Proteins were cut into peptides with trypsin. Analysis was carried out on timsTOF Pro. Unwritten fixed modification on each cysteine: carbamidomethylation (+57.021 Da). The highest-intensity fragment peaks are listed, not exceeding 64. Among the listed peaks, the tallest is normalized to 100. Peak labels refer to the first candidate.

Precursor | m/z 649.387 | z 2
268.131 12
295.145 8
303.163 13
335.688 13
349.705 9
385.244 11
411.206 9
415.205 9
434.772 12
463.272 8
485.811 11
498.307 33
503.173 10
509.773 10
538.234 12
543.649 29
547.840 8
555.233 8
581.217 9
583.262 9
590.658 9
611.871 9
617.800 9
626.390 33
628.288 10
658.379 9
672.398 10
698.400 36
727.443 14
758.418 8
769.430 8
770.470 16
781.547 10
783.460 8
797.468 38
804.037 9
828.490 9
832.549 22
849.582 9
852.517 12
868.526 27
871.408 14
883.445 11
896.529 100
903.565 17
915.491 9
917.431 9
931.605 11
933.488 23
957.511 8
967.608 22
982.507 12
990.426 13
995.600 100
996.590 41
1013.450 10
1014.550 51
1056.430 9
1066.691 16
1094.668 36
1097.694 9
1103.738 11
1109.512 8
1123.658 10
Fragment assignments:
- y3, 303.163
- y9, 915.491
- b6, 698.400
- b6²⁺, 349.705
- b7, 797.468
- b8, 896.529
- b9, 995.600
- b9²⁺, 498.307
- b10, 1094.668
- b10²⁺, 547.840
- b11²⁺, 611.871
- b9-CH4SO, 931.605
- a9, 967.608
Candidates: {"LIRPAM[+15.9949]VVVVQG": 0.99}
Mods: oxidation on M6
Molecular formula: C58H104N16O15S
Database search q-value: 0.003